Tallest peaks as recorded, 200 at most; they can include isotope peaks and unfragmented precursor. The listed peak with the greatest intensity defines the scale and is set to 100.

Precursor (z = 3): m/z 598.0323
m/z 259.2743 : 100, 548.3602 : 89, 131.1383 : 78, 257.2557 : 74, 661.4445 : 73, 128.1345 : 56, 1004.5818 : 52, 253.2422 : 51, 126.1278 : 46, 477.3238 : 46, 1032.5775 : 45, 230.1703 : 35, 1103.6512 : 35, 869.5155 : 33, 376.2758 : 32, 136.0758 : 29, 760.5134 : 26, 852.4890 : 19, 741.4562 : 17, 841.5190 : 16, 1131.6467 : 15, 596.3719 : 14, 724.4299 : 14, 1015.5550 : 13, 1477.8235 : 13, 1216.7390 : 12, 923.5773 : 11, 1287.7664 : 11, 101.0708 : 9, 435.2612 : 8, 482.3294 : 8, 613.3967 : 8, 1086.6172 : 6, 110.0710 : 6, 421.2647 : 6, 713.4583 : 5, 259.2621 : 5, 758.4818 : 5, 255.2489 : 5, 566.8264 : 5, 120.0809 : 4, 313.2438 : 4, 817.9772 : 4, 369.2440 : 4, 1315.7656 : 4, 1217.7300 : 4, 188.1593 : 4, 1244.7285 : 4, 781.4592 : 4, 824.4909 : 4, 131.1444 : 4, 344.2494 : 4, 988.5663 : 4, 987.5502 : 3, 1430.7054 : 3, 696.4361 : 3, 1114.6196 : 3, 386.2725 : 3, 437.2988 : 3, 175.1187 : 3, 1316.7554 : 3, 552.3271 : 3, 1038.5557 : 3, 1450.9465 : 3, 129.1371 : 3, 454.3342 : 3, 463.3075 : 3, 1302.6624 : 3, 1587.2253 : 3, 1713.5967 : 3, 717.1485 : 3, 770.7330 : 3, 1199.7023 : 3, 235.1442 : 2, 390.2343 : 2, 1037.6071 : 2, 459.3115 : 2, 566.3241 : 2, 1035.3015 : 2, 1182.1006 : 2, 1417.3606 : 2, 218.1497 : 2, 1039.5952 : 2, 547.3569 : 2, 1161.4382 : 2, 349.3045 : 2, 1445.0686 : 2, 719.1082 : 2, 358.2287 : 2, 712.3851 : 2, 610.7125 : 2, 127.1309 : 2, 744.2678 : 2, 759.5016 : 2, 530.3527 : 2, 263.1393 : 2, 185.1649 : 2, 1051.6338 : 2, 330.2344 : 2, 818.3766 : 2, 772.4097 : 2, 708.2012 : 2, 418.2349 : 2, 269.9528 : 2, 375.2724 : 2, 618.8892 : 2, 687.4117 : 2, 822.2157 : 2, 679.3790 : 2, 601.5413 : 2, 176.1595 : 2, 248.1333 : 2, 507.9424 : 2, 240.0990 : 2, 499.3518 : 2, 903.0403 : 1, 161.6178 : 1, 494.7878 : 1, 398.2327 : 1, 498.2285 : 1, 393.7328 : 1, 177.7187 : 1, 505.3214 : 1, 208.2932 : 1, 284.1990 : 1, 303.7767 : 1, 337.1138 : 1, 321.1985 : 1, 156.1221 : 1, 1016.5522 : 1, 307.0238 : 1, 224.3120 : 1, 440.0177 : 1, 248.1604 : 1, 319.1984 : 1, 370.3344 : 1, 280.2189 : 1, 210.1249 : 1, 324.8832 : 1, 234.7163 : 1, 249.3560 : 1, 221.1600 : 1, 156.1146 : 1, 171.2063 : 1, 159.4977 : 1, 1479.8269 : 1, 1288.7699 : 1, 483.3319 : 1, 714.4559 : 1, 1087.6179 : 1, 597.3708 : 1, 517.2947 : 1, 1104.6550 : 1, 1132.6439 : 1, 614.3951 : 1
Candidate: [+229.1629]-RINQQYVIATK[+229.1629]
Posterior probability: 99%
PTMs: a TMT 6/10/11-plex tag on the N-terminus and a TMT 6/10/11-plex tag on K11; Explained intensity: 66%; Backbone bonds with an ion: 10 of 10; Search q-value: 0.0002; Neutral mass: 1791.075 Da; Residues whose order the peaks leave open: none
Fragment matches:
mz,ion
548.3602,y3+
131.1383,reporter
661.4445,y4+
128.1345,reporter
1004.5818,a6+
126.1278,reporter
477.3238,y2+
1032.5775,b6+
230.1703,intact tag
1103.6512,a7+
869.5155,b5+
376.2758,y1+
136.0758,imm. Y
760.5134,y5+
852.4890,b5-NH3+
741.4562,b4+
841.5190,a5+
1131.6467,b7+
596.3719,b3-NH3+
724.4299,b4-NH3+
1015.5550,b6-NH3+
1216.7390,a8+
923.5773,y6+
1287.7664,a9+
101.0708,imm. Q
435.2612,b5++
482.3294,b2-NH3+
613.3967,b3+
713.4583,a4+
1315.7656,b9+
1244.7285,b8+
131.1444,reporter
1114.6196,b7-NH3+
386.2725,b1+
129.1371,reporter
235.1442,internal YV-CO
459.3115,y2-H2O+
566.3241,b7++
127.1309,reporter
530.3527,y3-H2O+
263.1393,internal YV
1051.6338,y7+
499.3518,b2+
284.1990,internal VIA
1016.5522,b6-NH3+ isotope
1288.7699,a9+ isotope
483.3319,b2-NH3+ isotope
714.4559,a4+ isotope
597.3708,b3-NH3+ isotope
1104.6550,a7+ isotope
1132.6439,b7+ isotope
614.3951,b3+ isotope

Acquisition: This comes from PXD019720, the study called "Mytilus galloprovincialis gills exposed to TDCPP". Sample from Mytilus galloprovincialis. The sample: run type: fraction series; material: gills; mixed conditions: control, solvent control (acetone) and TDCPP 10 µg/L at 7 and 28 days; extract: high pH reversed-phase peptide fraction; fraction: fraction 7. The digesting enzyme was trypsin. The instrument used was LTQ Orbitrap Elite.